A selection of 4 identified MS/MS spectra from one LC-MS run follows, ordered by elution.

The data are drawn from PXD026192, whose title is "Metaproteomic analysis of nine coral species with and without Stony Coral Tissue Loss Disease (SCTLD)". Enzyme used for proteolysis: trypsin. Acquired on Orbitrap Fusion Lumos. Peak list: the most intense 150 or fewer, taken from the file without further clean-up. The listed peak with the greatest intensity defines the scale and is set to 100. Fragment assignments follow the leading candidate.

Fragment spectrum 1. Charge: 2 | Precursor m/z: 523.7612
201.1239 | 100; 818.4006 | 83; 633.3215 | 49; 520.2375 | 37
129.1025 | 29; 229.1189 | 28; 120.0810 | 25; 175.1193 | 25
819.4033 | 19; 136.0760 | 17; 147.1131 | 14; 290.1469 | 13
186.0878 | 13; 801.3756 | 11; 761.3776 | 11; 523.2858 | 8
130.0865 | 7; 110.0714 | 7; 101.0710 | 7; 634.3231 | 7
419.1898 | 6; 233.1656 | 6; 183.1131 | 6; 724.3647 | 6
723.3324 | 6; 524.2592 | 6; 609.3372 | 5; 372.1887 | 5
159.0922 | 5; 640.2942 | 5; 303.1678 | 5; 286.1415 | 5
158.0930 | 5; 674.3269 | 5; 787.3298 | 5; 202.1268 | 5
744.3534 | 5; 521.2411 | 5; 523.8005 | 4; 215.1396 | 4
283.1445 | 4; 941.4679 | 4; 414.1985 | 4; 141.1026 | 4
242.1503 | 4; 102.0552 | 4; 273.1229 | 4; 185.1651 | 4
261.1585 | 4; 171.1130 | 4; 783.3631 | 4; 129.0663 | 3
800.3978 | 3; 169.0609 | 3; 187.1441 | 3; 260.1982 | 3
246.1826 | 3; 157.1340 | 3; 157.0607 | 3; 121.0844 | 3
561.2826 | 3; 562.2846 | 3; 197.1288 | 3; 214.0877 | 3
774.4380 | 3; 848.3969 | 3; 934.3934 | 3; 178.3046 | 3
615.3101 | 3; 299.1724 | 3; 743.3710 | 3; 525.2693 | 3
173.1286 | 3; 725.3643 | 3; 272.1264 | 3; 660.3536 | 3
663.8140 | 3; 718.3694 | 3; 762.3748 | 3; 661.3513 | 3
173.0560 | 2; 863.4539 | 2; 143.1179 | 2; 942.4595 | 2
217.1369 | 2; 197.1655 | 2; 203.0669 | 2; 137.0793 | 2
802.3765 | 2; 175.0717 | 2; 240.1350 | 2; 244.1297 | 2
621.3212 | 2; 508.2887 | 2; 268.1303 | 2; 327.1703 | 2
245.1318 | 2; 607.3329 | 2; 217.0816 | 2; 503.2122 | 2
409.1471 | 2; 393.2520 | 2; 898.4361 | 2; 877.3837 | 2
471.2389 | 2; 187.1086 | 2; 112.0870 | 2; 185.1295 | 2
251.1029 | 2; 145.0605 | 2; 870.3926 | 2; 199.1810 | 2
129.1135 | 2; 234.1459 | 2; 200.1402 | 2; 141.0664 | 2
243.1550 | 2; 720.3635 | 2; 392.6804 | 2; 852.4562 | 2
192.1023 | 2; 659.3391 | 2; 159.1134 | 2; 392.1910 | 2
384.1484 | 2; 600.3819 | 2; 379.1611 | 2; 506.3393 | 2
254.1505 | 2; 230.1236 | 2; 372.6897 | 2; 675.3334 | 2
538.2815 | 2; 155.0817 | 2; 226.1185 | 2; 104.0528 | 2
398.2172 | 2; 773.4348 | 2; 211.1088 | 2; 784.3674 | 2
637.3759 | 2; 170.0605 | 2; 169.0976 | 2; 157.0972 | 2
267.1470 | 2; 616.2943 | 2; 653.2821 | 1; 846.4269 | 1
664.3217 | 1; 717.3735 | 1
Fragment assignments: 101.0710 imm. Q; 102.0552 imm. E; 112.0870 imm. R-NH3; 129.1135 imm. R; 143.1179 int. LG-CO; 158.0930 y1-NH3; 171.1130 int. LG; 175.1193 y1; 186.0878 int. GQ; 187.1441 int. LT-CO; 197.1288 int. LT-H2O; 201.1239 a2; 202.1268 a2 13C; 211.1088 b2-H2O; 215.1396 int. LT; 229.1189 b2; 230.1236 b2 13C; 242.1503 int. QL; 268.1303 b3-H2O; 273.1229 y2-NH3; 286.1415 b3; 290.1469 y2; 299.1724 int. LGQ; 372.1887 y6-H2O(2+); 372.6897 y6-H2O(2+) 13C; 414.1985 b4; 419.1898 y3; 503.2122 y4-NH3; 520.2375 y4; 521.2411 y4 13C; 615.3101 y5-H2O; 616.2943 y5-NH3; 633.3215 y5; 634.3231 y5 13C; 743.3710 y6-H2O; 744.3534 y6-NH3; 761.3776 y6; 762.3748 y6 13C; 800.3978 y7-H2O; 801.3756 y7-NH3; 802.3765 y7-NH3 13C; 818.4006 y7; 819.4033 y7 13C
Best match: DLGQLTEDR
Match probability: 0.99
Lower-ranked matches: none close
Error: +3.7 ppm
Matched intensity: 57%
Order not shown by the fragments: D1-L2

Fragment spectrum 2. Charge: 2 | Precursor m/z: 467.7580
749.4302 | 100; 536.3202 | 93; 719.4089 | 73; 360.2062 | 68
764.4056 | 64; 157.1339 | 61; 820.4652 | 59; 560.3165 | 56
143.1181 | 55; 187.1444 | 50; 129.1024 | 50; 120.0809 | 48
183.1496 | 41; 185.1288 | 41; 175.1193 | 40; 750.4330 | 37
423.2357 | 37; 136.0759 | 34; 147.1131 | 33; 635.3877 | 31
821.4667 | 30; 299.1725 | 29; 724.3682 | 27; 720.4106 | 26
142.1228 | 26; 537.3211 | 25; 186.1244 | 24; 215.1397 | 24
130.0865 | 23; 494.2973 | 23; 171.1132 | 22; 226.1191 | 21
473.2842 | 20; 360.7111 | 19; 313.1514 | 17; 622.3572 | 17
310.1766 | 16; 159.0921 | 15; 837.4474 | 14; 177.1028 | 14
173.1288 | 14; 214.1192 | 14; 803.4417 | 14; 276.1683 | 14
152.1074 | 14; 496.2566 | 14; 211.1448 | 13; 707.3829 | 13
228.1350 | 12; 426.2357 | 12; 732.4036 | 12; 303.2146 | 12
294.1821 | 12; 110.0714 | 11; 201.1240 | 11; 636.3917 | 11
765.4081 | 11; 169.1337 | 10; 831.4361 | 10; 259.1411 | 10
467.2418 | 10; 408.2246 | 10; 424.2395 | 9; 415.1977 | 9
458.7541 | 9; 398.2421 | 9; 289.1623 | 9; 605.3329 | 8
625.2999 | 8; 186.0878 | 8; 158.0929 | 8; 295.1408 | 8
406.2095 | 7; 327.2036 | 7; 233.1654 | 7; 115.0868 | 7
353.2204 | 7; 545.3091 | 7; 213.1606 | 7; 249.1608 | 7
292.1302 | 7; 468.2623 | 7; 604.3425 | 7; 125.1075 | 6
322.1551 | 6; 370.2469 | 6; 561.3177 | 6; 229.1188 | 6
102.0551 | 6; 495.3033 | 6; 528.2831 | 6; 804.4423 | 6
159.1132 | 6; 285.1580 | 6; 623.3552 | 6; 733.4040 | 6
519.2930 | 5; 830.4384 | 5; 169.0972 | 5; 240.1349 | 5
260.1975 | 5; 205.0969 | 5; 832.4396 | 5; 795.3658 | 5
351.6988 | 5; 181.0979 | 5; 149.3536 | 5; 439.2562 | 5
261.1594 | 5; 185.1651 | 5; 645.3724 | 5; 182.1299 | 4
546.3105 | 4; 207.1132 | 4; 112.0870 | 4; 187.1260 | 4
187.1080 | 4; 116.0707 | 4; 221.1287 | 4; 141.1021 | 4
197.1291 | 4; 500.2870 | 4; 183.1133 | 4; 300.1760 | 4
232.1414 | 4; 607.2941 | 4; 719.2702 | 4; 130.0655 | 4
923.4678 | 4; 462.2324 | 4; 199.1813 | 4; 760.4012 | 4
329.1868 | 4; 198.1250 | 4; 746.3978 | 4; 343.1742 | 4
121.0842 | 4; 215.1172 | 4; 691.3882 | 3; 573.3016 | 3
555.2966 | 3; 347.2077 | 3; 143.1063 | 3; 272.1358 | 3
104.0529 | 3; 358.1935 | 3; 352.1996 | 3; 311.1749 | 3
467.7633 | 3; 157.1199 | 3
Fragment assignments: 112.0870 imm. R-NH3; 120.0809 imm. F; 121.0842 imm. F 13C; 143.1181 a2; 158.0929 y1-NH3; 171.1132 b2; 175.1193 y1; 186.0878 int. AGG; 215.1172 y2-NH3; 228.1350 b3; 232.1414 y2; 272.1358 y3-NH3; 289.1623 y3; 292.1302 int. GFS; 343.1742 y4-NH3; 458.7541 p-H2O(2+); 462.2324 b5; 467.7633 p(2+); 473.2842 y5; 560.3165 y6; 561.3177 y6 13C; 707.3829 y7; 732.4036 a9; 733.4040 a9 13C; 746.3978 y8-H2O; 760.4012 b9; 764.4056 y8; 765.4081 y8 13C
Best match: GLGFSIAGGR
Match probability: 0.99
Lower-ranked matches: none close
Error: -1.9 ppm
Matched intensity: 20%
Order not shown by the fragments: G1-L2, I6-A7
Probably mixed in: LANVLFTR (2+, m/z 467.28): 185.1288 b2; 276.1683 y2; 299.1725 b3; 398.2421 b4; 423.2357 y3; 536.3202 y4; 635.3877 y5; 749.4302 y6; 820.4652 y7

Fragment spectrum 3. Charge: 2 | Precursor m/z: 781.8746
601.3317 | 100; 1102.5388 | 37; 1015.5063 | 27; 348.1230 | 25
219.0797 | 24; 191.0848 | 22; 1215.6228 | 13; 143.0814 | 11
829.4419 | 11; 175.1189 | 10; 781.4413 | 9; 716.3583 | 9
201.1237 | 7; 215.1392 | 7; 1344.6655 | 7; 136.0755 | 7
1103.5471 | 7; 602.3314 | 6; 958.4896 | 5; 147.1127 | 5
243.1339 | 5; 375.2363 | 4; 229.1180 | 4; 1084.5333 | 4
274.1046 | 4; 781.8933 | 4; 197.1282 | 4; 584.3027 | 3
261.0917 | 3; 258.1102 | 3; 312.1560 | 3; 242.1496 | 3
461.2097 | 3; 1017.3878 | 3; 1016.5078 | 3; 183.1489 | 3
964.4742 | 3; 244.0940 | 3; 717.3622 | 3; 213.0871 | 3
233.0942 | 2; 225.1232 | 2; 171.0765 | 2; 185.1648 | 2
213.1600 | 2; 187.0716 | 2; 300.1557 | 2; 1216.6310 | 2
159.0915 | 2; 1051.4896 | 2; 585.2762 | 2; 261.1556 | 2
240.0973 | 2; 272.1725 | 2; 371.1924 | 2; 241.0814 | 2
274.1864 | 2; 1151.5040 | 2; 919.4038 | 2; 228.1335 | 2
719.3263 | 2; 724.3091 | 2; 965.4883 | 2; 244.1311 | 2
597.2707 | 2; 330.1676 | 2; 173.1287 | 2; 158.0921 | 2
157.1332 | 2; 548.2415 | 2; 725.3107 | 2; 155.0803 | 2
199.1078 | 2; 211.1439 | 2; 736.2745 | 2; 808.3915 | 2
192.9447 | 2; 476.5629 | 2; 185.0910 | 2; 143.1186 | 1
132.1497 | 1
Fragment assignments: 158.0921 y1-NH3; 173.1287 int. LS-CO; 175.1189 y1; 185.0910 int. DP-CO; 187.0716 int. GE; 191.0848 a2; 201.1237 int. LS; 213.0871 int. DP; 215.1392 int. EL-CO; 219.0797 b2; 225.1232 int. EL-H2O; 229.1180 int. ID; 233.0942 int. ME-CO; 243.1339 int. EL; 261.0917 int. ME; 274.1046 int. SGE; 274.1864 y2; 300.1557 int. GEI; 312.1560 int. ELS-H2O; 330.1676 int. ELS; 348.1230 b3; 375.2363 y3; 461.2097 b4; 548.2415 b5; 584.3027 y5-NH3; 601.3317 y5; 602.3314 y5 13C; 716.3583 y6; 717.3622 y6 13C; 829.4419 y7; 958.4896 y8; 1015.5063 y9; 1016.5078 y9 13C; 1084.5333 y10-H2O; 1102.5388 y10; 1103.5471 y10 13C; 1215.6228 y11; 1216.6310 y11 13C; 1344.6655 y12
Best match: SMELSGEIDPETVR
Match probability: 0.99
Lower-ranked matches: none close
Error: +3.4 ppm
Matched intensity: 78%
Order not shown by the fragments: S1-M2, P10-E11

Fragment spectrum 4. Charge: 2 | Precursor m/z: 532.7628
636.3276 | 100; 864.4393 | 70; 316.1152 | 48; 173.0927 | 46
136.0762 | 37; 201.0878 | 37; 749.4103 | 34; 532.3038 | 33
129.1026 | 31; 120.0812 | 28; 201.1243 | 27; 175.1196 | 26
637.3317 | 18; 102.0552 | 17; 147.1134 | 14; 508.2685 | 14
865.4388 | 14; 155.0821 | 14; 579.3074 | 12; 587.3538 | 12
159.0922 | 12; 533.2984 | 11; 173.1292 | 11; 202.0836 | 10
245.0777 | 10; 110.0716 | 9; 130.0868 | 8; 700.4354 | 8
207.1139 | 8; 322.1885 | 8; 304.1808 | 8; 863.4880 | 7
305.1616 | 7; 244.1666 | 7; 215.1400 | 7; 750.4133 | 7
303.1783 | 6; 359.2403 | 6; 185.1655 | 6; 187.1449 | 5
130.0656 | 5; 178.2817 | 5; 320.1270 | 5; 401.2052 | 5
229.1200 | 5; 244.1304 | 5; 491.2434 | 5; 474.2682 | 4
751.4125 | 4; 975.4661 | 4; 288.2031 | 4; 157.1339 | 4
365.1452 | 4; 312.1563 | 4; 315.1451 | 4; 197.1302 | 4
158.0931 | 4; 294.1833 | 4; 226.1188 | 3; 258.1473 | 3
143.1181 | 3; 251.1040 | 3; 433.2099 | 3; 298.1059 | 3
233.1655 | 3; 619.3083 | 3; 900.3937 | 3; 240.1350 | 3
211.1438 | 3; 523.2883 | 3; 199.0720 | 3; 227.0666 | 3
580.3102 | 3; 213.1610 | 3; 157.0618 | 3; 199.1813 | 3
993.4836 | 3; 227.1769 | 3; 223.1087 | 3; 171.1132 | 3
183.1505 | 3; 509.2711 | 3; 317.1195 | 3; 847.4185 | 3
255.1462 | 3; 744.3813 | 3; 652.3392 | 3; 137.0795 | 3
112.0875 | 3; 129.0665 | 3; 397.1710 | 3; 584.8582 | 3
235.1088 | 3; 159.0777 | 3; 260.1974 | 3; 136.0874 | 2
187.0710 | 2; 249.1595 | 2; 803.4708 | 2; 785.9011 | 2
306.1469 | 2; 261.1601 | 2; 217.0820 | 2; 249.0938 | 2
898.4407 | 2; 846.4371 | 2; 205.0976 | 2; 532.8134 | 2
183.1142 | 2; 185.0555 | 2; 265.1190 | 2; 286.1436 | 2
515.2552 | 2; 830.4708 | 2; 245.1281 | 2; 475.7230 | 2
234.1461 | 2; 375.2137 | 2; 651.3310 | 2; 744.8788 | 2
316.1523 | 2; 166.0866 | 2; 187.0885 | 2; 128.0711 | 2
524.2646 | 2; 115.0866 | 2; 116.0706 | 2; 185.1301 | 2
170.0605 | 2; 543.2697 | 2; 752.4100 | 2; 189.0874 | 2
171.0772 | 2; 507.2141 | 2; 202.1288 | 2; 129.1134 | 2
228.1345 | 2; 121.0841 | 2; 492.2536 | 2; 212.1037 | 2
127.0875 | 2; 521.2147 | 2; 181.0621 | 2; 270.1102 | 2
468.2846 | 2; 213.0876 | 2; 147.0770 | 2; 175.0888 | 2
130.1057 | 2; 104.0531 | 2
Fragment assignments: 102.0552 imm. E; 112.0875 imm. R-NH3; 120.0812 imm. F; 121.0841 imm. F 13C; 129.0665 int. GA; 129.1134 imm. R; 143.1181 int. IG-CO; 158.0931 y1-NH3; 159.0922 imm. W; 171.1132 int. IG; 173.0927 a2; 175.1196 y1; 201.0878 b2; 201.1243 int. DI-CO; 202.1288 int. DI-CO 13C; 217.0820 int. ED-CO; 227.0666 int. ED-H2O; 229.1200 int. DI; 245.0777 int. ED; 298.1059 b3-H2O; 305.1616 y2-NH3; 315.1451 int. GAW; 316.1152 b3; 317.1195 b3 13C; 322.1885 y2; 375.2137 y6(2+); 491.2434 y3-NH3; 508.2685 y3; 509.2711 y3 13C; 579.3074 y4; 580.3102 y4 13C; 636.3276 y5; 637.3317 y5 13C; 749.4103 y6; 750.4133 y6 13C; 751.4125 y6 13C2; 752.4100 y6 13C3; 847.4185 y7-NH3; 864.4393 y7; 865.4388 y7 13C; 975.4661 y8-H2O; 993.4836 y8
Best match: AEDIGAWFR
Match probability: 0.99
Lower-ranked matches: none close
Error: +2.2 ppm
Matched intensity: 55%
Order not shown by the fragments: none